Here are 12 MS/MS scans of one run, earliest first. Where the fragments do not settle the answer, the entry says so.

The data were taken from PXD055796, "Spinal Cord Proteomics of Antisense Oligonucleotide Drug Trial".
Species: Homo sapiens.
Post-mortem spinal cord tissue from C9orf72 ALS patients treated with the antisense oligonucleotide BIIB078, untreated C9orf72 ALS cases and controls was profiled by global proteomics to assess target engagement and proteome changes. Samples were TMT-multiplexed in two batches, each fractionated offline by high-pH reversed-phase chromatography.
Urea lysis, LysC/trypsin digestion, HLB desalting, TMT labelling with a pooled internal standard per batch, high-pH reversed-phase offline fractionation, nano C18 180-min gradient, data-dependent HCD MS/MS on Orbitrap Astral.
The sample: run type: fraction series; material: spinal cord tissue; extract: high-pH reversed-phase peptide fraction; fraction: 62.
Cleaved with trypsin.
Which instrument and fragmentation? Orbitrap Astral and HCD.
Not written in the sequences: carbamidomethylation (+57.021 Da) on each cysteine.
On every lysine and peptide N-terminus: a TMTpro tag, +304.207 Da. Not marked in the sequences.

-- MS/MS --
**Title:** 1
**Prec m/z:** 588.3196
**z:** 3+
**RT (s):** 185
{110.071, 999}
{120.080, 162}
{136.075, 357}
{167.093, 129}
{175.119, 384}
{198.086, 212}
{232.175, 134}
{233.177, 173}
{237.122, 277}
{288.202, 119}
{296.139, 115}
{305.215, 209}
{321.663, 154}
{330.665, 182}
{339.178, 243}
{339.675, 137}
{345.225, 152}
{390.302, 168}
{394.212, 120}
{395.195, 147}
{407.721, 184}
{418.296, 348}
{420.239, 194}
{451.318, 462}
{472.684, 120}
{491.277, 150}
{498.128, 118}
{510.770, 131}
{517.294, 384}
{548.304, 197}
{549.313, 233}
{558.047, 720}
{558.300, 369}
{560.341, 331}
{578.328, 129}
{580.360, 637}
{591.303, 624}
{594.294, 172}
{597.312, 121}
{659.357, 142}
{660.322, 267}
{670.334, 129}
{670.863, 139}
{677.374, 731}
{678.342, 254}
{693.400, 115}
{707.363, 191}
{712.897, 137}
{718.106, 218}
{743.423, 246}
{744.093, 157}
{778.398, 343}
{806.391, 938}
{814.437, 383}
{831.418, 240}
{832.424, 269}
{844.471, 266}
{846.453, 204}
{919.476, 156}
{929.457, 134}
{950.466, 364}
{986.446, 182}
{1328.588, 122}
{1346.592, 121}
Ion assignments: y1 at 451.32, y2 at 580.36, y3 at 743.42, y4 at 844.47, b3 at 591.30, b4 at 678.34, b5 at 806.39, b6 at 919.48, b4-H2O at 660.32, a5 at 778.40, immonium Y at 136.08, cleaved tag at 305.22
Peptide call: NDGSQITYEK, 98%
Calculated monoisotopic mass: 1761.9394 Da; Explained intensity: 29%; Backbone bonds with an ion: 7 of 9; Protein match: Apoptosis-inducing factor 1, mitochondrial (AIFM1, O95831); Cleavage: one end was not made by the enzyme; Order not fixed by the main ion series: N1-G3

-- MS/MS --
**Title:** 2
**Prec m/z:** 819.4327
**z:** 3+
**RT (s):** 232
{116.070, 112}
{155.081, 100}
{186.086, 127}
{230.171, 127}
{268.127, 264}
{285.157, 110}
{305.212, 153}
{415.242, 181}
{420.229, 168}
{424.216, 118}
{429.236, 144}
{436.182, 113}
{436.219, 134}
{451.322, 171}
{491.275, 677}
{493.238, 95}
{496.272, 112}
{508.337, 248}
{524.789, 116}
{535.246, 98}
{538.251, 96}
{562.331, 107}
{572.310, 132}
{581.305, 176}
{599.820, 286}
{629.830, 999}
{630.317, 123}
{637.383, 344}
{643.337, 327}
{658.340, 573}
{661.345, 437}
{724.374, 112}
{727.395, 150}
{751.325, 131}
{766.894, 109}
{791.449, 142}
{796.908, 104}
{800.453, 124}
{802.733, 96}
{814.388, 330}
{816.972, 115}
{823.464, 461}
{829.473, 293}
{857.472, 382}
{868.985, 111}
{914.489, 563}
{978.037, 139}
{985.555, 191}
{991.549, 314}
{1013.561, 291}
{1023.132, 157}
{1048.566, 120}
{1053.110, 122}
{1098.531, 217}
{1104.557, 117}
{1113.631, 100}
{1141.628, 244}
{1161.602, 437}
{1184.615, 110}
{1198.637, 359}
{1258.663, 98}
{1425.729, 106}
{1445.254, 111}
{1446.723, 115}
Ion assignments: y1 at 451.32, y2 at 508.34, y3 at 637.38, y5 at 823.46, y7 at 991.55, y7(2+) at 496.27, y8 at 1048.57, y8(2+) at 524.79, y9 at 1161.60, y9(2+) at 581.31, y10 at 1258.66, y10(2+) at 629.83, y11(2+) at 658.34, b2 at 491.28, b4 at 661.35, b6 at 857.47, b7 at 914.49, b8 at 1013.56, b9 at 1141.63, b10 at 1198.64, y9-H2O(2+) at 572.31, y12-H2O at 1425.73, b4-H2O at 643.34, a6 at 829.47, GP internal at 155.08, QG internal at 186.09, P[Oxidation]GP internal at 268.13, GVQ internal at 285.16, P[Oxidation]GPVG internal at 424.22, PP[Oxidation]GPA internal at 436.22, PP[Oxidation]GPAG internal at 493.24, cleaved tag at 305.21
Peptide call: GEP[Oxidation]GPVGVQGPP[Oxidation]GPAGEEGK, 75%

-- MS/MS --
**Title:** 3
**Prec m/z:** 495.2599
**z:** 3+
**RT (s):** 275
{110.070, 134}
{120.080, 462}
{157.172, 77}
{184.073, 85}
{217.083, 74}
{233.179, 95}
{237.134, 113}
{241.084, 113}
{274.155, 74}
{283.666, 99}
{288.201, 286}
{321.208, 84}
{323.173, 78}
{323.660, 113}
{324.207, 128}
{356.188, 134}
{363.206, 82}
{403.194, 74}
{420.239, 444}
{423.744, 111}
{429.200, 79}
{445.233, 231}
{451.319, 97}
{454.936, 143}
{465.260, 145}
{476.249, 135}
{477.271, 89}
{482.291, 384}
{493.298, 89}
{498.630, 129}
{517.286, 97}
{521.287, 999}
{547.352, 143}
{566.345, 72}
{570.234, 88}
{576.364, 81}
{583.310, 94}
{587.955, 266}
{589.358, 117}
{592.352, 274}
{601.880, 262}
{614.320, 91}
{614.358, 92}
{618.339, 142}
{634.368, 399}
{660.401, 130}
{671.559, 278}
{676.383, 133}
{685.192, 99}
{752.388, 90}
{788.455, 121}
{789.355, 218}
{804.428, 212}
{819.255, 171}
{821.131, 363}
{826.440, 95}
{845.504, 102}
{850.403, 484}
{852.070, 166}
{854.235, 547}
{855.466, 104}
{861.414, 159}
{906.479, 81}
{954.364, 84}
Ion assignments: none made
Peptide call: unassigned

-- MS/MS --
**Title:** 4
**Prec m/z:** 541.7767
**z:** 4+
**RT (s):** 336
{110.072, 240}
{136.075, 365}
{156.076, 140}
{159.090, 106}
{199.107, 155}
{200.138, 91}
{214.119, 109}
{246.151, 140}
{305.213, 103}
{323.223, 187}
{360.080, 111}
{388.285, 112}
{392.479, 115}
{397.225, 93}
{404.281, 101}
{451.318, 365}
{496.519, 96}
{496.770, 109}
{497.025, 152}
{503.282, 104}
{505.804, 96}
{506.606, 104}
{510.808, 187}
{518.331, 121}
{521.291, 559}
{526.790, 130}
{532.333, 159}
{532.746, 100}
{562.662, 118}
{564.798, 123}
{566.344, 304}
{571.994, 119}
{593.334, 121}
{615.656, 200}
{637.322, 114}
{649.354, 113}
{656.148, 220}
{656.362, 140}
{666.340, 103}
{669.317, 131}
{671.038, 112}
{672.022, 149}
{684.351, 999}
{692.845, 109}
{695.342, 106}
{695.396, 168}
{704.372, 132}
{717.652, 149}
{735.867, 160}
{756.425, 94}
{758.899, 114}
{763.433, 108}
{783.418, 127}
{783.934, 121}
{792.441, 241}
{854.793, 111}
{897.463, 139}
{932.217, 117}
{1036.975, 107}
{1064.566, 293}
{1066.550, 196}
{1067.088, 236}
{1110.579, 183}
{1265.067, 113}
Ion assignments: y1 at 451.32, y2 at 566.34, y3 at 695.40, y4 at 792.44, b2 at 521.29, b3 at 684.35, b4 at 783.42, b5 at 897.46, b2-H2O at 503.28, b3-H2O at 666.34, a3 at 656.36, immonium Y at 136.08, cleaved tag at 305.21
Peptide call: ESYVNLCSNPEDK with an M+1 precursor, 99%
Calculated monoisotopic mass: 2162.0811 Da; Explained intensity: 35%; Backbone bonds with an ion: 8 of 12; Protein match: Cullin-5 (CUL5, Q93034); Order not fixed by the main ion series: E1-S2, L6-N9

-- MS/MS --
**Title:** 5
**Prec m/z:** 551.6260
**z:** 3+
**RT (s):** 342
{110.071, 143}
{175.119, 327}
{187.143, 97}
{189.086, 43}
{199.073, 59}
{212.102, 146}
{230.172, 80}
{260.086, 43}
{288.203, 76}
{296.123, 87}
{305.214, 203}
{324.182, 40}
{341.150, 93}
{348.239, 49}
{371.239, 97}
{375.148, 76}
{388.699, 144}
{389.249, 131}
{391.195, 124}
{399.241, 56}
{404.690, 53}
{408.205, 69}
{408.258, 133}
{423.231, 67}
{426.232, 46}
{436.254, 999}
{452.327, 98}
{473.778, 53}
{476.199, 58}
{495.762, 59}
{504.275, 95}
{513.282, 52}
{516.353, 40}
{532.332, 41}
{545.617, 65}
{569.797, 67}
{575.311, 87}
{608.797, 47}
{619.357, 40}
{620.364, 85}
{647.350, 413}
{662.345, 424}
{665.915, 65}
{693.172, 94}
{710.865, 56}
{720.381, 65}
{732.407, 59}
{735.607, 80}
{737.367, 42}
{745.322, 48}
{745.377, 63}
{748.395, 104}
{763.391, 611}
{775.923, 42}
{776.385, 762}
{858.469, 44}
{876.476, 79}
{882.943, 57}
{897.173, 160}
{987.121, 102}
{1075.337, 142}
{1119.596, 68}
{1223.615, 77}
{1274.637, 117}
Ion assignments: y1 at 175.12, y2 at 288.20, y3 at 389.25, y4 at 504.28, y5 at 575.31, y6 at 662.35, y7 at 763.39, y8 at 876.48, b1 at 436.25, b3 at 647.35, b4 at 776.39, y3-H2O at 371.24, y7-H2O at 745.38, y8-H2O at 858.47, a1 at 408.26, a3 at 619.36, a4 at 748.40, precursor-NH3(3+) at 545.62, TS internal at 189.09, PN internal at 212.10, TSAD internal at 375.15, cleaved tag at 305.21, a3+i at 620.36
Peptide call: MPNEITSADTIR with an M+1 precursor, 99%
Calculated monoisotopic mass: 1650.8572 Da; Explained intensity: 63%; Backbone bonds with an ion: 10 of 11; Protein match: Sickle tail protein homolog (KIAA1217, Q5T5P2); Order not fixed by the main ion series: P2-N3

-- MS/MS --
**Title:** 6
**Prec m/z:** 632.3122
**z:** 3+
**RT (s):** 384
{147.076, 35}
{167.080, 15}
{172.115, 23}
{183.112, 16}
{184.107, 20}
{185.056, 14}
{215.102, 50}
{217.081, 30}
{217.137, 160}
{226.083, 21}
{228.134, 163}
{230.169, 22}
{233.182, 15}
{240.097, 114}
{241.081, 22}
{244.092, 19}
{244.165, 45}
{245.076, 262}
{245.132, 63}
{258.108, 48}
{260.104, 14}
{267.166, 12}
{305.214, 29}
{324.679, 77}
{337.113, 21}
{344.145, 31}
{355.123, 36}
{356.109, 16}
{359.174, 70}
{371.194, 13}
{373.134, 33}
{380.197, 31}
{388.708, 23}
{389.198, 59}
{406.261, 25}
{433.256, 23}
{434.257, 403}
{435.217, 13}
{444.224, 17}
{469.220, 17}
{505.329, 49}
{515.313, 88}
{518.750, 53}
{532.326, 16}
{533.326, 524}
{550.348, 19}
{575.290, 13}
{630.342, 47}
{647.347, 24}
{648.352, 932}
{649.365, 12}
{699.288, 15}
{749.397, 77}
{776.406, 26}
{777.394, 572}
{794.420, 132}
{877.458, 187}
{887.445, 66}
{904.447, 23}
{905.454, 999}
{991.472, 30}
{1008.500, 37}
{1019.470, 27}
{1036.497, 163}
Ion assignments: none made
Peptide call: no confident match

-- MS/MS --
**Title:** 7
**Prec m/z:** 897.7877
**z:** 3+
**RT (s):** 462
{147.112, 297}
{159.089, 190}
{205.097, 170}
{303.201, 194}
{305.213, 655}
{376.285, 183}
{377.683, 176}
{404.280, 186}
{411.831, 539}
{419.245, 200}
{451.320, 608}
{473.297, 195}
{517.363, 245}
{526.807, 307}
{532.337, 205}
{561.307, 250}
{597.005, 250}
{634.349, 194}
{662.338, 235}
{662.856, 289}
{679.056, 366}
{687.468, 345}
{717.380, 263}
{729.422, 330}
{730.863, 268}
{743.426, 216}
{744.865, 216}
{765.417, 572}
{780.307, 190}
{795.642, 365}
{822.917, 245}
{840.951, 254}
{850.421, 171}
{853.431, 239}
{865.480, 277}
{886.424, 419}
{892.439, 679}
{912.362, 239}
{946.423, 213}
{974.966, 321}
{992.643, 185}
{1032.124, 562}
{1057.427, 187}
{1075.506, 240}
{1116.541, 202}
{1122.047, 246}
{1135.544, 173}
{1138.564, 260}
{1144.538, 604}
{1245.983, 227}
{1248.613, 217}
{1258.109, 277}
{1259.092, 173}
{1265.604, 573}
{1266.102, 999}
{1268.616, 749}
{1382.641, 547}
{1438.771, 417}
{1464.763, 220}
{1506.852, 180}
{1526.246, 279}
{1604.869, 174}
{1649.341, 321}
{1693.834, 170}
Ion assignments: y1 at 451.32, y3 at 743.43, y16(2+) at 1144.54, b1 at 404.28, b2 at 517.36, b4 at 687.47, b14(2+) at 974.97, a1 at 376.29, cleaved tag at 305.21
Peptide call: VLAVNQENEHLMEDYEK plus a sodium ion in place of a proton (+21.982 Da), site not determined, 40%

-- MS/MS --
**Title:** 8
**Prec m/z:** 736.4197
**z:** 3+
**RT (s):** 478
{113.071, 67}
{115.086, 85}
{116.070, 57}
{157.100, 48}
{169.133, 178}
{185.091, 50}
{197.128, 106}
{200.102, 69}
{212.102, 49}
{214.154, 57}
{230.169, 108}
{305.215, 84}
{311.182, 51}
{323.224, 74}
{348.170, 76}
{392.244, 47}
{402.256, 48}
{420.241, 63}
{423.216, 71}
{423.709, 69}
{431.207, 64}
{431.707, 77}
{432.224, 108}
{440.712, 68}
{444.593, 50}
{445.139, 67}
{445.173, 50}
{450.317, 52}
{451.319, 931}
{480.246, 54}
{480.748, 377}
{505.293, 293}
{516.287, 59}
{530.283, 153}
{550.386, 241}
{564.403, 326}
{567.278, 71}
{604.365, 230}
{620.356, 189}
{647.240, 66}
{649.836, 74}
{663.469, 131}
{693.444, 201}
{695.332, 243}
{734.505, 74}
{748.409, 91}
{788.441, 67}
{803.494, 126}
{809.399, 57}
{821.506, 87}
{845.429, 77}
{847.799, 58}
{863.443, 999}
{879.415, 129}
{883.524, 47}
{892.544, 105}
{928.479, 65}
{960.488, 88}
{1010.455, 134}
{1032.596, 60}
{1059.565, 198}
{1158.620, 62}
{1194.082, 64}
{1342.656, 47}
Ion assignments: y1 at 451.32, y2 at 564.40, y3 at 693.44, b1 at 392.24, b3 at 620.36, b4 at 748.41, b5 at 863.44, b6 at 960.49, b7 at 1059.57, b8 at 1158.62, y6-NH3 at 1032.60, b5-H2O at 845.43, cleaved tag at 305.22
Peptide call: SLDQDPVVRAQ[Deamidated]EIK, 60%; alternatively SLDQDPVVRAQEIK with an M+1 precursor, 30%
Protein match: Heat shock protein 105 kDa (HSPH1, Q92598)

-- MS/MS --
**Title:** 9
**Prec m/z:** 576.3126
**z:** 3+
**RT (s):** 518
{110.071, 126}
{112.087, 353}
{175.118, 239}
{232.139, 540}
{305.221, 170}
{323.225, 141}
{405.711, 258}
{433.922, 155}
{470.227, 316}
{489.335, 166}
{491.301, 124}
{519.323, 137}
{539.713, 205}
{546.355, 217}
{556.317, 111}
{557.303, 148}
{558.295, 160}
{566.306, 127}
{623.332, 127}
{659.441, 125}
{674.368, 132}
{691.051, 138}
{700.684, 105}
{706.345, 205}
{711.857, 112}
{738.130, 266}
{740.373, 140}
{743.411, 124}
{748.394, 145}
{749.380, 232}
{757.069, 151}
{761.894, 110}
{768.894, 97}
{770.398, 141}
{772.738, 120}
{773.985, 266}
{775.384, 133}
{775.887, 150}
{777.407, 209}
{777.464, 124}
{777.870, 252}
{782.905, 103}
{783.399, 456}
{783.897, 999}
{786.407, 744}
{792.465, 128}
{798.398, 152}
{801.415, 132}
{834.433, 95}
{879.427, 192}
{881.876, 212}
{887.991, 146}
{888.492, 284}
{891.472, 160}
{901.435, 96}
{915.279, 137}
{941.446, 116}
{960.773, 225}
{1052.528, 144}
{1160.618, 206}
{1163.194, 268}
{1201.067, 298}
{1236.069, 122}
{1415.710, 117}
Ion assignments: y1 at 175.12, y2 at 232.14, y7(2+) at 405.71, y8(2+) at 470.23, b2 at 489.34, b3 at 546.36, b4 at 659.44, y6-NH3 at 706.35, immonium R-NH3 at 112.09
Peptide call: ALGLEESLVQEGR plus a sodium ion in place of a proton (+21.982 Da), site not determined, 90%
Protein match: Microtubule-associated protein 1A (MAP1A, P78559)

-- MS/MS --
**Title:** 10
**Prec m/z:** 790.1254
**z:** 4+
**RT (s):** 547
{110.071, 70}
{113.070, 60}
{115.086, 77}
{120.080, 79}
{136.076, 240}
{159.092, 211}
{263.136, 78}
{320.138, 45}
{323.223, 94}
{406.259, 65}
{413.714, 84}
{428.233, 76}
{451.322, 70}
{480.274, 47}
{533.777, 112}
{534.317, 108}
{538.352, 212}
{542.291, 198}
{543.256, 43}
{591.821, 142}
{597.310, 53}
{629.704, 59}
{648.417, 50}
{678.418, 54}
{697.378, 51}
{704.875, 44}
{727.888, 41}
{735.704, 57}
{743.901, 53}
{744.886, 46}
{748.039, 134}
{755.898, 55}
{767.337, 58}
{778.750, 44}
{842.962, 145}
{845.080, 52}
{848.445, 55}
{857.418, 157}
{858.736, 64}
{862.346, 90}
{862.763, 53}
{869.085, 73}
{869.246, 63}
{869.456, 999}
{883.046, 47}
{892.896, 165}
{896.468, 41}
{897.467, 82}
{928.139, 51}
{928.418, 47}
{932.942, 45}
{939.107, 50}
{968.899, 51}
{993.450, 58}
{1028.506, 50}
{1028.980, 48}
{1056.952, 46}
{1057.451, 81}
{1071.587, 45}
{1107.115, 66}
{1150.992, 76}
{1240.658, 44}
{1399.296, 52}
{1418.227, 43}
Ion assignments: y1 at 451.32, y2 at 538.35, b1 at 406.26, b2 at 534.32, b3 at 697.38, b5 at 897.47, b6 at 1028.51, b13(2+) at 892.90, b14(2+) at 928.42, b16(2+) at 1057.45, immonium H at 110.07, immonium Y at 136.08, immonium W at 159.09
Peptide call: TQYEAMASSNMHEAEEWYRSK with an M+1 precursor, 80%; alternatively TQYEAMASSN[Deamidated]MHEAEEWYRSK, 20%
Protein match: Glial fibrillary acidic protein (GFAP, P14136)

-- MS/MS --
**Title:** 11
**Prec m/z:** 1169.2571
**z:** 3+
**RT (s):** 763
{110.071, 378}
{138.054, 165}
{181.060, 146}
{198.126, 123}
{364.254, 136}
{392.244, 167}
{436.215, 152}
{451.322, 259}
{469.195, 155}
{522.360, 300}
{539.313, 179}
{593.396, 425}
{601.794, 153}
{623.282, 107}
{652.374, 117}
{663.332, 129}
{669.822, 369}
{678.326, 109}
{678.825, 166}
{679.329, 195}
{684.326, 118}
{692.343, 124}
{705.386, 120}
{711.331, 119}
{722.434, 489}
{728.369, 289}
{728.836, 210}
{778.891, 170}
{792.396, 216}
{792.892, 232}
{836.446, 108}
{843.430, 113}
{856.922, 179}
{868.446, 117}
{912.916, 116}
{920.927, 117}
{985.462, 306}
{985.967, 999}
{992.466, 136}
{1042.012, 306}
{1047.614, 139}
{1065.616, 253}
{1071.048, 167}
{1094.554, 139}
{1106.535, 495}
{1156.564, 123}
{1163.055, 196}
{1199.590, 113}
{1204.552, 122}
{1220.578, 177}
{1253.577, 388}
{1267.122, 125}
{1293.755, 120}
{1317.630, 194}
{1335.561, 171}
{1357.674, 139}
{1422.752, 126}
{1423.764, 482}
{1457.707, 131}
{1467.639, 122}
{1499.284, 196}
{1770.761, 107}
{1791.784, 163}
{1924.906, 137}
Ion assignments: none made
Peptide call: none found

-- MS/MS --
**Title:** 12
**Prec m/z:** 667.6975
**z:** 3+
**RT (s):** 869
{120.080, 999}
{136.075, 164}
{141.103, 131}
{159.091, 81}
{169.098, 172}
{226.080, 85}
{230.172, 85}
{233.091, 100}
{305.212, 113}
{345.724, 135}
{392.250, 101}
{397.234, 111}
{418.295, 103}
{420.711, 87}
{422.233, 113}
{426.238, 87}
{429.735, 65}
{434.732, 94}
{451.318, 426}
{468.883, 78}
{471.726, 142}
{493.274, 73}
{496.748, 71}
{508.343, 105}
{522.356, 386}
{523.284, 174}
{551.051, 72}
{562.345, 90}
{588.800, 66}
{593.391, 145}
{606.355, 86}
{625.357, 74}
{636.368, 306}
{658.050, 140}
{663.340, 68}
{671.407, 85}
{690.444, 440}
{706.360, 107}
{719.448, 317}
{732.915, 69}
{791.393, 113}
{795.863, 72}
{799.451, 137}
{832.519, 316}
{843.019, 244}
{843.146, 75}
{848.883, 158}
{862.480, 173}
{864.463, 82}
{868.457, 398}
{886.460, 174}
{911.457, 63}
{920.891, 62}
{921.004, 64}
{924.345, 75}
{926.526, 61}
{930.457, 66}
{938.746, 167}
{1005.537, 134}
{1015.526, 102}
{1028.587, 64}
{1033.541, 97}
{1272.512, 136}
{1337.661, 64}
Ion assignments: y1 at 451.32, y2 at 522.36, y3 at 593.39, y4 at 690.44, y4(2+) at 345.72, b2 at 523.28, b3 at 636.37, b5 at 886.46, b6 at 1033.54, b5-H2O at 868.46, b6-H2O at 1015.53, a6 at 1005.54, PA-CO internal at 141.10, PA internal at 169.10, immonium F at 120.08, immonium Y at 136.08, cleaved tag at 305.21
Peptide call: SMLYSFFMPAAK, 99%
Calculated monoisotopic mass: 2000.0761 Da; Explained intensity: 48%; Backbone bonds with an ion: 8 of 11; Protein match: Ubiquitin-like modifier-activating enzyme 1 (UBA1, P22314); Cleavage: one end was not made by the enzyme; Order not fixed by the main ion series: S1-M2, Y4-S5, F7-M8